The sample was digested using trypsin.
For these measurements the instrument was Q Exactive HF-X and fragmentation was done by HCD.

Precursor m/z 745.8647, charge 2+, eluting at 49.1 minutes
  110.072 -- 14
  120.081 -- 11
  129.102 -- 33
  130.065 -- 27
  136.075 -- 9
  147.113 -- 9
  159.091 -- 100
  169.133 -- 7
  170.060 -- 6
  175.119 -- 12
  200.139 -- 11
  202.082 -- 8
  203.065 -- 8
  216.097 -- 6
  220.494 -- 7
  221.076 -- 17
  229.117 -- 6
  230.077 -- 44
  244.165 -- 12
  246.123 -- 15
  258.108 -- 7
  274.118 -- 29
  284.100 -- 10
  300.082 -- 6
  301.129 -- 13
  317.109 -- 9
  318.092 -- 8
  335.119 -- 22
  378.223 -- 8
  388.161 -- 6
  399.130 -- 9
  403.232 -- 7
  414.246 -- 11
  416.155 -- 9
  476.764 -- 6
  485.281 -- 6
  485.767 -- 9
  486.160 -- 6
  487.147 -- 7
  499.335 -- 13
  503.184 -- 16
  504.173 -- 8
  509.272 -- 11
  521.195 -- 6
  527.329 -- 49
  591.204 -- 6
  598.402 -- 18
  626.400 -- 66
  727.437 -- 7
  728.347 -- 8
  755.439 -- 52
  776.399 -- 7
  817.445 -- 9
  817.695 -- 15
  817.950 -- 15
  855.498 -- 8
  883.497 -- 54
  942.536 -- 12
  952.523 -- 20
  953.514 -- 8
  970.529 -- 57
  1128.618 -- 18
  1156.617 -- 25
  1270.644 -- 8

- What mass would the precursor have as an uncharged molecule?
  In daltons, 1489.715, from (m/z − 1.00728) × 2.

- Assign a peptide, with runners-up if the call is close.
  RVSAIVEQSWNDS
Chance of being right: 99%

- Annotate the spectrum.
  159.091: imm W | 202.082: ND-CO internal | 203.065: y2-H2O | 216.097: QS internal | 221.076: y2 | 229.117: VE internal | 230.077: ND internal | 246.123: SW-CO internal | 258.108: EQ internal | 274.118: SW internal | 301.129: WN internal | 317.109: y3-H2O | 318.092: y3-NH3 | 335.119: y3 | 378.223: b7^2 | 388.161: SWN internal | 414.246: b4 | 416.155: WND internal | 476.764: b9-H2O^2 | 485.767: b9^2 | 499.335: a5 | 503.184: y4-H2O | 504.173: y4-NH3 | 521.195: y4 | 527.329: b5 | 591.204: y5-NH3 | 598.402: a6 | 626.400: b6 | 755.439: b7 | 855.498: a8 | 883.497: b8 | 942.536: a9 | 952.523: b9-H2O | 970.529: b9 | 1128.618: a10 | 1156.617: b10 | 1270.644: b11

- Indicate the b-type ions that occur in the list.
  b4, b5, b6, b7, b8, b9, b10 and b11.

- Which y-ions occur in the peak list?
  y2, y3 and y4.

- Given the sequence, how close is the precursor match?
  Theory gives m/z 745.8653; the error is then -0.9 ppm.